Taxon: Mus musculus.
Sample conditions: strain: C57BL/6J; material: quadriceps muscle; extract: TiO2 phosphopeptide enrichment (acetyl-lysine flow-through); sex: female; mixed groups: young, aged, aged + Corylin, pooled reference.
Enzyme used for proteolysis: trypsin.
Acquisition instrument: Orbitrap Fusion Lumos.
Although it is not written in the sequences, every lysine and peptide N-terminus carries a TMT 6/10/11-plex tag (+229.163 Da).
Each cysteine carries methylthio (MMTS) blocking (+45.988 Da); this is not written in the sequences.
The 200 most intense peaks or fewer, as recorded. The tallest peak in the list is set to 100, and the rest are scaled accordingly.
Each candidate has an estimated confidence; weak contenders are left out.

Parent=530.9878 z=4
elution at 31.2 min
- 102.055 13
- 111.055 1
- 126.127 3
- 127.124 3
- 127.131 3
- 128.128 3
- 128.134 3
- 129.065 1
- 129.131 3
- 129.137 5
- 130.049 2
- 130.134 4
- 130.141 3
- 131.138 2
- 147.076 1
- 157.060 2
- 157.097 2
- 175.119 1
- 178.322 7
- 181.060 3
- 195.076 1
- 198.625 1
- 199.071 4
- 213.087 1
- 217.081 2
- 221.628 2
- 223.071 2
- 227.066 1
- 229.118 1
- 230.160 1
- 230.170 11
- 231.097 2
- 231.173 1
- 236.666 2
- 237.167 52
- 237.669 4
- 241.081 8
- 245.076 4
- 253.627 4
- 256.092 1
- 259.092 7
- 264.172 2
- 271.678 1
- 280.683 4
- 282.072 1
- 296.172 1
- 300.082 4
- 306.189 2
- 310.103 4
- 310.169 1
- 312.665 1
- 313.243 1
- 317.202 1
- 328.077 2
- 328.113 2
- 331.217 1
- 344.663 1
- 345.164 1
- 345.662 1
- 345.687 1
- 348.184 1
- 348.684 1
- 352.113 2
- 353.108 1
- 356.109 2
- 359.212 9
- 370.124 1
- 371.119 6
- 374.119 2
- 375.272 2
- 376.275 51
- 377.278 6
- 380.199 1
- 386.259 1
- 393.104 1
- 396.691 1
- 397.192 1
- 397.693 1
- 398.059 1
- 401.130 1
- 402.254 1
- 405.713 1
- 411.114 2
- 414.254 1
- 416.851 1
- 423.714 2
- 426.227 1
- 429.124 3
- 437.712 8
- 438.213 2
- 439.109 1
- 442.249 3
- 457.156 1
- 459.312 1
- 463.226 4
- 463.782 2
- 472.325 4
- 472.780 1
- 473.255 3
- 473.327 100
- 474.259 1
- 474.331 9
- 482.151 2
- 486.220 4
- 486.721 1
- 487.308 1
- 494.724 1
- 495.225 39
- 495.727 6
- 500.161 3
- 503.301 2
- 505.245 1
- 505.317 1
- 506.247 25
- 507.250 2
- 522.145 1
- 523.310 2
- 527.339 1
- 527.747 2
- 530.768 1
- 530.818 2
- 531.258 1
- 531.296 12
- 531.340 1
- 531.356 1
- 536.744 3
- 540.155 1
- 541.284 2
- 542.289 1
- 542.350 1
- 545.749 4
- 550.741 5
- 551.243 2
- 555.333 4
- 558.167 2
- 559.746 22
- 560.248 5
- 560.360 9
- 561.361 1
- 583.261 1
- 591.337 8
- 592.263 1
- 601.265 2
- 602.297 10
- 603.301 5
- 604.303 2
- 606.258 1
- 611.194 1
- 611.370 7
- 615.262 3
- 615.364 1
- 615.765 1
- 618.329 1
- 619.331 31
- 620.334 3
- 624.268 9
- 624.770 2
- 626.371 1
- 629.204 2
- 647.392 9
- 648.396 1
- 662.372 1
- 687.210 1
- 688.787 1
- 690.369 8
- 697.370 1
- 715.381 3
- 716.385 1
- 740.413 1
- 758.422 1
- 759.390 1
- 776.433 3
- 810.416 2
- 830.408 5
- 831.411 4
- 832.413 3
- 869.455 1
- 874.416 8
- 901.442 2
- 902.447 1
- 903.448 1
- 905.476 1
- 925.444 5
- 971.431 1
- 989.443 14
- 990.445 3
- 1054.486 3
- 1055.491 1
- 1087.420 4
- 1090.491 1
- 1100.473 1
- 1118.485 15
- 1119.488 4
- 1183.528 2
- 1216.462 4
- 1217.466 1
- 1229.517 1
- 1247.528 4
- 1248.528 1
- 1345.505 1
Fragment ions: 473.327 y2, 237.167 y2++, 376.275 y1, 619.331 b3, 506.247 b2, 1118.485 b8-H3PO4, 989.443 b7-H3PO4, 102.055 immonium E, 230.170 whole tag, 647.392 y4, 474.331 y2 iso1, 560.360 y3, 359.212 b1, 241.081 EE-H2O internal, 690.369 b4, 874.416 b6-H3PO4, 591.337 a3, 259.092 EE internal, 377.278 y1 iso1, 129.137 reporter, 1216.462 b8, 237.669 y2++ iso1, 280.683 y3++, 130.134 reporter, 555.333 b3-CH4SO, 1087.420 b7, 245.076 DE internal, 1247.528 b9-H3PO4, 199.071 ES-H2O internal, 1119.488 b8-H3PO4 iso1, 129.131 reporter, 620.334 b3 iso1, 128.128 reporter, 442.249 b2-CH4SO, 126.127 reporter, 127.124 reporter, 990.445 b7-H3PO4 iso1, 130.141 reporter, 776.433 y5, 128.134 reporter, 127.131 reporter, 217.081 ES internal, 131.138 reporter, 374.119 DEE internal, 356.109 DEE-H2O internal, 507.250 b2 iso1, 231.097 EE-CO internal, 626.371 b4-CH4SO, 759.390 b5-H3PO4, 758.422 y5-H2O, 331.217 a1, 542.350 y3-H2O, 1248.528 b9-H3PO4 iso1, 271.678 y3-H2O++, 662.372 a4, 905.476 y6, 227.066 DE-H2O internal, 398.059 S[Phospho]DD internal, 1217.466 b8 iso1, 561.361 y3 iso1, 1345.505 b9, 648.396 y4 iso1, 231.173 whole tag iso1
Sequence: EM[Oxidation]LAS[Phospho]DDEEESSPK (prob. 99%)
Chemical formula: C78[13C]8H140N17[15N]2O38PS; Calculated mass: 2119.9274 Da; Precursor mass error: -2.5 ppm; Matched intensity: 59%; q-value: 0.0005; Stretches of unproven order: S5-D7